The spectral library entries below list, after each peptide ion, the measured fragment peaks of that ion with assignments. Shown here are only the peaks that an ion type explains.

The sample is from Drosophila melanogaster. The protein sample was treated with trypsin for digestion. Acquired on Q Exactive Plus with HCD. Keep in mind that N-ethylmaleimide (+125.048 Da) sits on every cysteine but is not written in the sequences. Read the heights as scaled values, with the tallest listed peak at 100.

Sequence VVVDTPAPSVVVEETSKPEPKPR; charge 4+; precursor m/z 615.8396
169.097	17	int PA
171.149	73	a2+
175.119	10	y1+
199.144	49	b2+
215.103	16	int VD
217.082	7	int DT
266.150	6	int PAP
270.145	6	int TPA
284.160	7	int PSV
316.151	18	int VDT
415.220	6	int VVDT
497.319	17	y4+
514.288	9	b5+
520.298	7	y9++
584.821	12	y10++
593.661	69	y16+++
640.340	12	y11-H2O++
649.342	33	y11++
649.690	31	y18+++
682.378	7	b7+
683.374	17	y19+++
698.876	39	y12++
723.416	41	y6+
748.410	41	y13++
797.944	15	y14++
841.462	19	y15++
848.454	8	b9-H2O+
889.986	100	y16++
925.505	20	y17++
965.532	6	b10+
974.031	51	y18++
1024.557	6	y19++
Assignment confidence: firm

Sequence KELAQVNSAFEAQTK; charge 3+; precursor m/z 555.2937
120.081	58	immonium F
129.102	51	y1-H2O+
130.086	13	y1-NH3+
147.113	23	y1+
200.103	15	int AQ
202.082	9	int NS
214.119	8	int VN
240.134	9	b2-H2O+
248.161	19	y2+
277.118	15	int FE
285.666	12	b5++
362.187	18	y6++
371.229	13	b3+
376.219	10	y3+
426.732	25	b8-H2O++
435.738	17	b8++
442.267	16	b4+
447.257	46	y4+
553.297	14	b5-NH3+
570.326	44	b5+
576.299	57	y5+
669.394	31	b6+
723.367	100	y6+
783.437	12	b7+
794.406	27	y7+
852.458	14	b8-H2O+
870.468	12	b8+
881.438	32	y8+
924.486	11	b9-NH3+
941.503	13	b9+
978.456	8	y9-NH3+
995.481	17	y9+
Assignment confidence: firm

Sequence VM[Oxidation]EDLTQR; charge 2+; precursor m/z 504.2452
72.082	100	immonium V
84.045	19	immonium E-H2O
86.097	70	immonium L/I
175.119	44	y1+
183.113	18	b2-CH4SO+
247.111	23	b2+
404.226	21	y3+
472.247	57	prec-CH4SO++
517.309	21	y4+
632.337	22	y5+
761.379	89	y6+
Assignment confidence: firm